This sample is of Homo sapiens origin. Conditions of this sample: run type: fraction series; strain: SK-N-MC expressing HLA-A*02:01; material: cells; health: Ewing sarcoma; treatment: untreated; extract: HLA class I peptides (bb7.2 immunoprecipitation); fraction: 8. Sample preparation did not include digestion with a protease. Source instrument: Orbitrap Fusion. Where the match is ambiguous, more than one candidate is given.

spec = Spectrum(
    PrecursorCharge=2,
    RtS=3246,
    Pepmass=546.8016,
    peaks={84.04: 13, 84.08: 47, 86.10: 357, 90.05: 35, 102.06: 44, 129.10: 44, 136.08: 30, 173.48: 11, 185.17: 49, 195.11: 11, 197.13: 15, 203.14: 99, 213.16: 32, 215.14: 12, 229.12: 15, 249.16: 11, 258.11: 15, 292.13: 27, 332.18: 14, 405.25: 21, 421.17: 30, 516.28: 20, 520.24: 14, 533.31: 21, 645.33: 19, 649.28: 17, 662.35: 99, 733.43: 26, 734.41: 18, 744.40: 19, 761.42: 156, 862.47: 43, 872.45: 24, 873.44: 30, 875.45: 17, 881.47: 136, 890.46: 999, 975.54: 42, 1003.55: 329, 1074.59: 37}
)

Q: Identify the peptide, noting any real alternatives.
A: KLYQEVEIA (almost certain, 99%)

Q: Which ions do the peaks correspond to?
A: 890.46: b7; 86.10: imm L/I; 1003.55: b8; 761.42: b6; 662.35: b5; 203.14: y2; 84.08: imm K-NH3; 102.06: imm E; 862.47: a7; 90.05: y1; 421.17: YQE internal; 136.08: imm Y; 873.44: b7-NH3; 292.13: YQ internal; 733.43: a6; 872.45: b7-H2O; 533.31: b4; 405.25: b3; 516.28: b4-NH3; 744.40: b6-NH3; 645.33: b5-NH3; 229.12: EV internal; 258.11: QE internal; 332.18: y3; 520.24: YQEV internal

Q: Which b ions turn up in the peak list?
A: b3, b4, b5, b6, b7 and b8.

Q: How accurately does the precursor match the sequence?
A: The mass error is +2.2 ppm, as the calculated m/z is 546.8004.

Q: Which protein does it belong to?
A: Regulator of nonsense transcripts 1 (UPF1, Q92900), residues 827 to 835.